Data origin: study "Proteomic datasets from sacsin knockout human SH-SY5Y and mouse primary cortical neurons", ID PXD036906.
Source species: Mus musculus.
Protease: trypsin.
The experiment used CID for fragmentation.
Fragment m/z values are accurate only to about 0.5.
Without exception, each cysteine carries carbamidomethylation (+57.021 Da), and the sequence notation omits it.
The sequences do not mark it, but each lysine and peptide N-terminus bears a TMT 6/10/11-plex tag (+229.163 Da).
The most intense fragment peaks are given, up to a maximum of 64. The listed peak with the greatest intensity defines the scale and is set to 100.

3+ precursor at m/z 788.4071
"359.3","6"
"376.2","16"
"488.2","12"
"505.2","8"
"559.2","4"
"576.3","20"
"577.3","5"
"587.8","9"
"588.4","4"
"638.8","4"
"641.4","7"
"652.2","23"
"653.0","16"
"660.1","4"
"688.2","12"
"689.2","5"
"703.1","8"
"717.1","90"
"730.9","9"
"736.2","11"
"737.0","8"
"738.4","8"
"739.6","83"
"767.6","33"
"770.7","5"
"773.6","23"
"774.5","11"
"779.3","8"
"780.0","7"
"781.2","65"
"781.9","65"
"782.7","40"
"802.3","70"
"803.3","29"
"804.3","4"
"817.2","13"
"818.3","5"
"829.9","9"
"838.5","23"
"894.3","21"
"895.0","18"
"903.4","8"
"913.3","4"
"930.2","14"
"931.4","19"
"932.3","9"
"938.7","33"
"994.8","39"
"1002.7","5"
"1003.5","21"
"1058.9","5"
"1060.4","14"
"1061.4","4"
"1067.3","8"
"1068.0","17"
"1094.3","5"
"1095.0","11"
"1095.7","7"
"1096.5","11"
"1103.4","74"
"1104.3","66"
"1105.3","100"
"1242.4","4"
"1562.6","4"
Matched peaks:
mz,ion
376.2,y1
488.2,b2
505.2,y2
576.3,y3
577.3,y3 13C
587.8,b6^2
652.2,b7^2
660.1,a4
688.2,b4
689.2,b4 13C
717.1,b8^2
773.6,y9^2
781.2,b9^2
802.3,y5
803.3,y5 13C
817.2,b5
818.3,b5 13C
829.9,b10^2
838.5,y10^2
903.4,y11^2
913.3,y6-H2O
931.4,y6
932.3,y6 13C
938.7,y12^2
994.8,b13^2
1060.4,y7
1061.4,y7 13C
Suggested sequence: EEAEEKEEEPEAEK
Estimated probability: 0.99
Error: -0.1 ppm; Source protein: Neurofilament medium polypeptide (Nefm, P08553); Taxon: Mus musculus; Observed mass: 2362.199 Da